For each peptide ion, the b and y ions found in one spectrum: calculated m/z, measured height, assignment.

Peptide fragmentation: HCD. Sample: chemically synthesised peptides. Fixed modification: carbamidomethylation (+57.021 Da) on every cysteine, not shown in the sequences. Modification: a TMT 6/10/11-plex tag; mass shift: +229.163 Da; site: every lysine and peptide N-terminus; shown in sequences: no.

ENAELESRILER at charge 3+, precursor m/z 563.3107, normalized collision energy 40
175.119,"100" y1
304.162,"10" y2
343.719,"3" y5²⁺
359.213,"19" b1
387.235,"83" y6²⁺
417.246,"20" y3
451.756,"2" y7²⁺
473.256,"40" b2
508.298,"25" y8²⁺
530.330,"29" y4
544.293,"52" b3
572.820,"2" y9²⁺
579.801,"18" b8²⁺
608.338,"5" y10²⁺
636.343,"6" b9²⁺
665.360,"15" y11²⁺
673.335,"79" b4
692.885,"6" b10²⁺
757.407,"21" b11²⁺
773.463,"3" y6
786.419,"21" b5
915.462,"15" b6
1002.494,"3" b7
1329.712,"2" y11

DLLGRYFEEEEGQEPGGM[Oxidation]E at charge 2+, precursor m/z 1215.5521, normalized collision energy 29
295.096,"5" y2
345.197,"17" b1
352.117,"3" y3
409.139,"4" y4
458.281,"6" b2
506.192,"100" y5
571.365,"8" b3
628.387,"2" b4
635.234,"5" y6
676.856,"2" b9²⁺
741.377,"3" b10²⁺
784.488,"3" b5
805.899,"7" b11²⁺
820.314,"2" y8
834.409,"3" b12²⁺
898.439,"11" b13²⁺
947.551,"2" b6
962.960,"42" b14²⁺
1011.486,"6" b15²⁺
1039.997,"8" b16²⁺
1068.508,"12" b17²⁺
1094.620,"3" b7
1142.026,"8" b18²⁺
1223.662,"5" b8
1352.705,"5" b9
1481.747,"4" b10
1610.790,"5" b11
1667.811,"2" b12
1795.870,"4" b13
1924.913,"13" b14

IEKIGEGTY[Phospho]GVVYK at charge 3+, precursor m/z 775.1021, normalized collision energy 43
343.254,"37" b1
376.276,"92" y1
415.281,"31" b3²⁺
471.823,"15" b4²⁺
472.297,"43" b2
500.334,"18" b5²⁺
539.339,"100" y2
564.855,"32" b6²⁺
593.366,"17" b7²⁺
638.407,"54" y3
643.890,"20" b8²⁺
737.476,"11" y4
765.404,"10" b9²⁺
793.915,"21" b10²⁺
794.497,"24" y5
843.449,"15" b11²⁺
942.639,"7" b4
1037.527,"4" y6
1128.703,"7" b6
1195.596,"6" y8
1286.772,"3" b8
1381.660,"5" y10

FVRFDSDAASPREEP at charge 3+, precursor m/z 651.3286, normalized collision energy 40
116.071,"39" y1
316.708,"30" b3²⁺
377.239,"22" b1
447.755,"100" b5²⁺
476.307,"23" b2
491.271,"5" b6²⁺
530.257,"5" y4
548.785,"94" b7²⁺
584.303,"27" b8²⁺
619.822,"30" b9²⁺
627.310,"26" y5
663.338,"38" b10²⁺
711.864,"4" b11²⁺
714.342,"24" y6
785.379,"30" y7
856.416,"64" y8
971.443,"10" y9
1058.475,"27" y10
1096.562,"6" b7
1173.502,"5" y11
1320.570,"6" y12

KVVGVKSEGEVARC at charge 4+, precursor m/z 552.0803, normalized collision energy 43
179.048,"48" y1
294.218,"66" b1²⁺
335.150,"8" y2
343.752,"46" b2²⁺
393.286,"40" b3²⁺
406.187,"11" y3
421.797,"36" b4²⁺
433.642,"10" b6³⁺
462.653,"9" b7³⁺
471.331,"18" b5²⁺
505.255,"28" y4
505.667,"20" b8³⁺
524.674,"20" b9³⁺
567.689,"100" b10³⁺
587.428,"20" b1
600.711,"19" b11³⁺
624.391,"19" b12³⁺
632.829,"9" y9²⁺
634.298,"5" y5
682.364,"5" y10²⁺
686.497,"8" b2
691.319,"38" y6
710.874,"29" y11²⁺
757.997,"4" b8²⁺
760.409,"17" y12²⁺
786.508,"3" b9²⁺
809.943,"13" y13²⁺
820.362,"9" y7
842.586,"8" b4
851.029,"11" b10²⁺
907.394,"27" y8
941.655,"5" b5
1420.742,"3" y11

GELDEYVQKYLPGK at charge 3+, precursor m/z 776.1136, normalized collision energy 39
287.192,"4" b1
376.276,"25" y1
416.234,"12" b2
433.297,"7" y2
529.318,"11" b3
530.350,"100" y3
582.381,"5" y6²⁺
643.434,"16" y4
644.345,"27" b4
646.411,"5" y7²⁺
695.945,"4" y8²⁺
760.922,"32" b9²⁺
773.388,"20" b5
777.476,"5" y9²⁺
806.497,"11" y5
841.998,"8" y10²⁺
842.453,"31" b10²⁺
898.995,"15" b11²⁺
899.511,"13" y11²⁺
936.451,"12" b6
1035.520,"9" b7
1163.578,"5" b8

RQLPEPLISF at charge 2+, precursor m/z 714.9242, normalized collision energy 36
166.086,"13" y1
253.118,"20" y2
366.202,"2" y3
386.271,"5" b1
427.258,"39" b5²⁺
475.785,"100" b6²⁺
514.330,"4" b2
532.327,"85" b7²⁺
576.339,"3" y5
588.869,"19" b8²⁺
627.414,"7" b3
632.385,"7" b9²⁺
853.509,"17" b5
950.562,"2" b6
1063.646,"17" b7
1176.730,"2" b8